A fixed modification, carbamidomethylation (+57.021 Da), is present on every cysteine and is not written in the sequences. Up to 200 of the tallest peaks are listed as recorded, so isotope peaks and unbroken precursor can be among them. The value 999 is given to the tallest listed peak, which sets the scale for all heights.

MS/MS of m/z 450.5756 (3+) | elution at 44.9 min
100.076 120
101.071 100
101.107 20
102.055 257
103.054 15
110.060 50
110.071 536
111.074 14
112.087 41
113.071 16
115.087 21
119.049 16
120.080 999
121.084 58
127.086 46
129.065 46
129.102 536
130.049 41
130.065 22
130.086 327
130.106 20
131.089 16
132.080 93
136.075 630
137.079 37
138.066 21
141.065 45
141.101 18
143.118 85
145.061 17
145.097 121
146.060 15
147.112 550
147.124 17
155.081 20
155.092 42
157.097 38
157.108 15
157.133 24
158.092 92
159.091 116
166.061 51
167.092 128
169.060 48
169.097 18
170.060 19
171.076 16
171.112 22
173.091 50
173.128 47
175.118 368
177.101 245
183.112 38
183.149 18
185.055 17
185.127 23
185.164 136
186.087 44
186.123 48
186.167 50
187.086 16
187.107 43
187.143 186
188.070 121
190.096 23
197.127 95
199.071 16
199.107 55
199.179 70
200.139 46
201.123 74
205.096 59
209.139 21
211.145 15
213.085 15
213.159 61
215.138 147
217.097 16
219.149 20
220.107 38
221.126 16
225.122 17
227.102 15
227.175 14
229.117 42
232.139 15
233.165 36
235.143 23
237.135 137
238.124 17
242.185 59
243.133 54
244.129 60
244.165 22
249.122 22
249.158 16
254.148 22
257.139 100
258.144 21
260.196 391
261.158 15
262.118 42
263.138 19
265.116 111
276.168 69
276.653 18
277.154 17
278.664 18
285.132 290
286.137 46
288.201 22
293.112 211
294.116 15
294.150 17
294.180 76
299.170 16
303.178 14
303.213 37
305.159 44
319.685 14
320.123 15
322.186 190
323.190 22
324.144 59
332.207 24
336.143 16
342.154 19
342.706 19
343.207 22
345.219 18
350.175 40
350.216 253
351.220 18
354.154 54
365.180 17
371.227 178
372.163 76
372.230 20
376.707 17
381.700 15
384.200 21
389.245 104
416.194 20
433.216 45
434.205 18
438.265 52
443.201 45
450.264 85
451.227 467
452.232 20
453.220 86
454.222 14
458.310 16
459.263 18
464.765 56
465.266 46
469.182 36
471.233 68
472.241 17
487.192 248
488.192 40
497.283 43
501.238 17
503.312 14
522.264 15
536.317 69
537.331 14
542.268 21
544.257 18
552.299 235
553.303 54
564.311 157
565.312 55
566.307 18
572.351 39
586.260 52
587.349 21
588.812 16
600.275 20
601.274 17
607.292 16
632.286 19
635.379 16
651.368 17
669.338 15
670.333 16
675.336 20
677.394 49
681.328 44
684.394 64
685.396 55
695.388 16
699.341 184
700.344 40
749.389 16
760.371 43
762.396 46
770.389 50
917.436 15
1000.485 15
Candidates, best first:
1) LVHFSDVYELK (prob. 99%)
Mods: none
Chemical formula: C64H96N14O18
Matched intensity: 53%
Protein match: Uncharacterized protein (PTTT1_LOCUS40501, A0A8J9SCU7)
Residues: 11-21
Precursor neutral mass: 1348.705 Da
Residues the ladder does not order: L1-V2, S5-D6, Y8-E9
Fragment matches:
* 101.107 = imm K
* 102.055 = imm E
* 110.071 = imm H
* 111.074 = imm H 13C
* 120.080 = imm F
* 121.084 = imm F 13C
* 129.102 = y1-H2O
* 130.086 = y1-NH3
* 131.089 = y1-NH3 13C
* 136.075 = imm Y
* 137.079 = imm Y 13C
* 147.112 = y1
* 185.164 = a2
* 209.139 = VH-CO internal
* 213.159 = b2
* 215.138 = EL-CO internal
* 225.122 = EL-H2O internal
* 235.143 = VY-CO internal
* 237.135 = VH internal
* 242.185 = y2-H2O
* 243.133 = EL internal
* 257.139 = HF-CO internal
* 258.144 = HF-CO internal 13C
* 260.196 = y2
* 263.138 = VY internal
* 265.116 = YE-CO internal
* 276.653 = y4++
* 285.132 = HF internal
* 286.137 = HF internal 13C
* 293.112 = YE internal
* 294.116 = YE internal 13C
* 332.207 = b3-H2O
* 350.175 = b6++
* 350.216 = b3
* 351.220 = b3 13C
* 354.154 = HFS-H2O internal
* 371.227 = y3-H2O
* 372.163 = HFS internal
* 372.230 = y3-H2O 13C
* 384.200 = VHF internal
* 471.233 = VHFS internal
* 472.241 = VHFS internal 13C
* 487.192 = HFSD internal
* 488.192 = HFSD internal 13C
* 497.283 = b4
* 552.299 = y4
* 553.303 = y4 13C
* 566.307 = b5-H2O
* 651.368 = y5
* 681.328 = b6-H2O
* 699.341 = b6
* 700.344 = b6 13C
* 1000.485 = y8

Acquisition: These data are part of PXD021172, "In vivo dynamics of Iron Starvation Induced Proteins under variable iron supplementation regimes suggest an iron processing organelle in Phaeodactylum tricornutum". Organism: Phaeodactylum tricornutum. Sample details: material: cells. enzyme=trypsin. What were the spectra measured on? Q Exactive Plus.